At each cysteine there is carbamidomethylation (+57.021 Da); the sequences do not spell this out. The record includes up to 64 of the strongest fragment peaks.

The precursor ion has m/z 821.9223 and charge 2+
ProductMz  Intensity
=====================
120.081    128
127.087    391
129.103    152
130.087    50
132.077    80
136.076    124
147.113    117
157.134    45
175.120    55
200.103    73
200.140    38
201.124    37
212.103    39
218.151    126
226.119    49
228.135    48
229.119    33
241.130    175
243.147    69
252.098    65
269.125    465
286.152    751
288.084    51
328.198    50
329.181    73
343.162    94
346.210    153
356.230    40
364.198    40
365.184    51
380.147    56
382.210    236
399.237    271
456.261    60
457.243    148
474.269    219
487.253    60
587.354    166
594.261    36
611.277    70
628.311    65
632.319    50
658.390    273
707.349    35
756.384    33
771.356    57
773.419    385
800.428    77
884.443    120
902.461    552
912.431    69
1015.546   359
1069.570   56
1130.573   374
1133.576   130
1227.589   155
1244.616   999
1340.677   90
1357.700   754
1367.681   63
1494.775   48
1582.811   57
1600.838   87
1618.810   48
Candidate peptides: {"NK(carb)LNDLEDALQQAK": 0.90}
Modifications: carbamylation on K2; Formula: C68H115N21O26; Monoisotopic mass: 1641.8322 Da; Mass error: -1.3 ppm; Bond coverage: 12 of 13; Species: Homo sapiens; Residues the ladder does not order: N1-K2
Peak labels: 147.113 (y(1)), 218.151 (y(2)), 346.210 (y(3)), 474.269 (y(4)), 587.354 (y(5)), 658.390 (y(6)), 773.419 (y(7)), 902.461 (y(8)), 1015.546 (y(9)), 1130.573 (y(10)), 1244.616 (y(11)), 1357.700 (y(12)), 286.152 (b(2)), 399.237 (b(3)), 628.311 (b(5)), 129.103 (y(1)-18), 130.087 (y(1)-17), 200.140 (y(2)-18), 201.124 (y(2)-17), 328.198 (y(3)-18), 329.181 (y(3)-17), 456.261 (y(4)-18), 457.243 (y(4)-17), 884.443 (y(8)-18), 1227.589 (y(11)-17), 1340.677 (y(12)-17), 269.125 (b(2)-17), 382.210 (b(3)-17), 611.277 (b(5)-17), 200.103 (internal QA), 228.135 (internal LN), 229.119 (internal DL), 343.162 (internal LND)

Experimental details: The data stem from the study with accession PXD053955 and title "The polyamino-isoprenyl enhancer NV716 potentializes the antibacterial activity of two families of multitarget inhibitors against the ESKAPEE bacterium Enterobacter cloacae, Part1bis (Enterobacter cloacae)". The analysed material came from Enterobacter cloacae. Experimental condition: strain: ATCC 23355; material: cell lysate; extract: streptavidin enrichment of click-labelled proteins. The peptides result from digestion with trypsin. The peptides were measured on Q Exactive Plus. The peak lists were processed by MaxQuant, which moves fragments of known charge to their 1+ m/z.